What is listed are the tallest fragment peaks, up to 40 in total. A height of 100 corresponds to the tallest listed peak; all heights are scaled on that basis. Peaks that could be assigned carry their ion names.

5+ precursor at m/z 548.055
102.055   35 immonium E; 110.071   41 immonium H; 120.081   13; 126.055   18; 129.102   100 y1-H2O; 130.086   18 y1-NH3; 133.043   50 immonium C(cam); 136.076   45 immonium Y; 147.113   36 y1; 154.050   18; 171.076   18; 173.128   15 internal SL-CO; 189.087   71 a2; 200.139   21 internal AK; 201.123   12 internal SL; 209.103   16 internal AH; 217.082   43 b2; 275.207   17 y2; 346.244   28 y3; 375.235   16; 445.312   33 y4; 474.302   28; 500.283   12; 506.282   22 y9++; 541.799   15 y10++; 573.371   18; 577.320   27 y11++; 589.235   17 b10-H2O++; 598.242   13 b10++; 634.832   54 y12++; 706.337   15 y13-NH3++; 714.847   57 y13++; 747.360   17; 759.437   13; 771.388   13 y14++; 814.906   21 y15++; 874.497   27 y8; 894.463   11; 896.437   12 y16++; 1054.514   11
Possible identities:
* SEMEM[Oxidation]AHLYSLC[Carbamidomethyl]DAAHAQTEVAKK [0.60]
* SEM[Oxidation]EMAHLYSLC[Carbamidomethyl]DAAHAQTEVAKK [0.35]
Protein: Mitochondrial import receptor subunit TOM70 (TOMM70, O94826)
Protein positions: 577-600

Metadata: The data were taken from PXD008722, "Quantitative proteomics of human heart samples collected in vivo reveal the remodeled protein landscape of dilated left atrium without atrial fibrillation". Source organism: Homo sapiens. Sample details: material: right atrium biopsy; clinical group: mitral valve regurgitation; fraction: 4. The digesting enzyme was trypsin. Instrument = Q Exactive; fragmentation = HCD.